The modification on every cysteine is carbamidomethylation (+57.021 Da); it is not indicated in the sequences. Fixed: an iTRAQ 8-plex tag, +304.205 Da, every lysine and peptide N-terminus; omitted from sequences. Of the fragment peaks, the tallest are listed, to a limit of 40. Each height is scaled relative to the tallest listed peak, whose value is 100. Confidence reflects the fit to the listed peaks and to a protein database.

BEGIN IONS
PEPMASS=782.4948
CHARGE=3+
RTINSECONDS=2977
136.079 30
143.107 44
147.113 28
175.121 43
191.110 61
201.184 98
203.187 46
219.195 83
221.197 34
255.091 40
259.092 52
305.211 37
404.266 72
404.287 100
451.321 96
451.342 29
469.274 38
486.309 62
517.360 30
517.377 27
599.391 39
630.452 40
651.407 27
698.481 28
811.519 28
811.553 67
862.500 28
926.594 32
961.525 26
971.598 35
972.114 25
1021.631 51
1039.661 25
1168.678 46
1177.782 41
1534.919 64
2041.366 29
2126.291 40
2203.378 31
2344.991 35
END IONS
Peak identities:
- 175.121: y1
- 486.309: y4
- 599.391: y5
- 811.553: y7
- 1039.661: y9
- 1168.678: y10
- 971.598: y14++
- 404.287: b1
- 517.360: b2
- 630.452: b3
- 1177.782: b5
- 1534.919: b8
- 469.274: y4-NH3
- 1021.631: y9-H2O
Proposed sequence: VLLKDELDIVIPTIR, high, 99%
Calculated monoisotopic mass: 2344.4555 Da
Intensity explained: 38%
Backbone bonds with an ion: 9 of 14
From protein: UDP-arabinopyranose mutase (Ahy_A04g017468, A0A445DB36)
Residues: 6-20
Protein's organism: Arachis hypogaea
Measured neutral mass: 2344.463 Da
Residues the ladder does not order: K4-D5, L7-D8, I9-V10, P12-I14

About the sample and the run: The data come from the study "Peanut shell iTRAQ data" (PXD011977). Organism: Arachis hypogaea. The sample: run type: fraction series; material: shell; extract: high-pH reversed-phase peptide fraction; itraq channels: mixed treatment conditions. Digested with trypsin. Spectrometer: TripleTOF 5600.